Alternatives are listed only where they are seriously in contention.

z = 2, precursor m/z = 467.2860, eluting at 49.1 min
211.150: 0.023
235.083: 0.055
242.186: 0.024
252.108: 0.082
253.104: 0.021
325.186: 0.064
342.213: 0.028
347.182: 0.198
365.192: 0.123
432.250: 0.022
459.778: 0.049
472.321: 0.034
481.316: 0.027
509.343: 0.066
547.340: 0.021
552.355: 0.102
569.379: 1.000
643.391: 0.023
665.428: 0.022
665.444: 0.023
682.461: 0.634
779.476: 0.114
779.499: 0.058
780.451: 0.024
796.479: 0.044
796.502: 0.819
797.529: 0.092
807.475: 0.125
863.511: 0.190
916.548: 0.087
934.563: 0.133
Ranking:
1. HNLPLALR - 0.99
Elemental formula: C42H72N14O10; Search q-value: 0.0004; Order taken from the database: L5-R8
Peak identities:
| m/z | ion |
|---|---|
| 235.083 | b2-NH3 |
| 252.108 | b2 |
| 325.186 | internal NLP |
| 342.213 | y3-NH3 |
| 347.182 | b3-H2O |
| 365.192 | b3 |
| 472.321 | y4 |
| 552.355 | y5-NH3 |
| 569.379 | y5 |
| 665.428 | y6-NH3 |
| 682.461 | y6 |
| 779.476 | y7-NH3 |
| 796.502 | y7 |

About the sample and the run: Proteins were subjected to digestion with trypsin. MS used: timsTOF HT.